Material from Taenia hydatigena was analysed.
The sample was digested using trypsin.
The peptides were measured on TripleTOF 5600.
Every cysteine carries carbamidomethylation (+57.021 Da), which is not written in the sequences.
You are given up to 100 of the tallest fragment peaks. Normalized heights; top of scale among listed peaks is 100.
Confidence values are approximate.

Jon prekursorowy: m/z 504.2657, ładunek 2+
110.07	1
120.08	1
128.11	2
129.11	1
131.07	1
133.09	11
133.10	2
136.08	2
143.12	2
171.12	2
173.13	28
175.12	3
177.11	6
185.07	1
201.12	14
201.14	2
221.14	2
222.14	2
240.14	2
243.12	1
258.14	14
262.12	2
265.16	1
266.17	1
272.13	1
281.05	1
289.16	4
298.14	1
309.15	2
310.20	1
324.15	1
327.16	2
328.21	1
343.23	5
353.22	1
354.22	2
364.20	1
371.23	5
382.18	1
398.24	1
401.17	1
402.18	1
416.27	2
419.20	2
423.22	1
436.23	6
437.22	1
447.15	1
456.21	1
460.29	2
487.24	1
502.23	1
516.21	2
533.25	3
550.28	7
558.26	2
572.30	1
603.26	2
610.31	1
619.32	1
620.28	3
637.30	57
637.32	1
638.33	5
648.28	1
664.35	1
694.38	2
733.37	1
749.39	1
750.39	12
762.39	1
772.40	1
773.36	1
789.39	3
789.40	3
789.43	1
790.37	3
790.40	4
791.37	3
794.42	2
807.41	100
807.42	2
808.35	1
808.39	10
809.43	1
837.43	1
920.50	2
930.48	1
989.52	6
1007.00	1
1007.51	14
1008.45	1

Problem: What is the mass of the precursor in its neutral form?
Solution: 1006.517 Da, calculated as (m/z − 1.00728) × 2.

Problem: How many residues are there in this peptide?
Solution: The peptide has 9 residues.

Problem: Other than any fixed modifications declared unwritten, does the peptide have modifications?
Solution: Modifications to report: none.

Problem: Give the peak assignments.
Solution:
y2 +NR: 289.16
y3 +F: 436.23
y4 +N: 550.28
y5 +S: 637.30
y6 +L: 750.39
y7 +G: 807.41
y8 +L: 920.50
b2 +SL: 201.12
b3 +G: 258.14
b4 +L: 371.23
b6 +SN: 572.30
y2-NH3: 272.13
y3-NH3: 419.20
y4-NH3: 533.25
y5-NH3: 620.28
y6-NH3: 733.37
y7-H2O: 789.40
b3-H2O: 240.14
b4-H2O: 353.22
a2: 173.13
a4: 343.23
int(NF): 262.12
immonium F: 120.08

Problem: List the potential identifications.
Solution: SLGLSNFNR
Chance of being right: 0.99

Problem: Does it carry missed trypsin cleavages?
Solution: Zero missed sites.

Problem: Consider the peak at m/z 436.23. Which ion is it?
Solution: m/z 436.23 is assigned as y3, that is, the last 3 residues (FNR), charge 1+.

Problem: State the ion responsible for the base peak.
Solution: Peak at m/z 807.41, assigned y7: the last 7 residues (GLSNFNR), charge 1+.

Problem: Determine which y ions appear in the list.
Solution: y2, y3, y4, y5, y6, y7 and y8.